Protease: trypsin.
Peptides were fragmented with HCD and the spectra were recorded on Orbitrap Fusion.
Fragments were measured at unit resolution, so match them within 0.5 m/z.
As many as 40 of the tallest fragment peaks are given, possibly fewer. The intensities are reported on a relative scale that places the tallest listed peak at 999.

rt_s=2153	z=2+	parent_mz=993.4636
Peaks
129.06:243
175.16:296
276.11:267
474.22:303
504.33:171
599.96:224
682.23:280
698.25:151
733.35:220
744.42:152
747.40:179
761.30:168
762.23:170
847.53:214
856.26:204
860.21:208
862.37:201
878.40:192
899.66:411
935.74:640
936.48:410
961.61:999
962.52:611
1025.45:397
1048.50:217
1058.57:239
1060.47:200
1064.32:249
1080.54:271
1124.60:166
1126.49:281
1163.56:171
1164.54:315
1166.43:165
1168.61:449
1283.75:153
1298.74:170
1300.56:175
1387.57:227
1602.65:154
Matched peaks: [(175.16, "y1"), (276.11, "b2"), (504.33, "y9-H2O(2+)"), (682.23, "y6"), (733.35, "a6"), (744.42, "b6-NH3"), (761.30, "b6"), (862.37, "b7"), (961.61, "b8"), (962.52, "b8 13C"), (1025.45, "y9"), (1124.60, "y10"), (1387.57, "b12-H2O")]
Peptide candidates:
* FQYGQHTVTLETGM(ox)MAR, 55%
* FQYGQHTVTLETGMM(ox)AR, 35%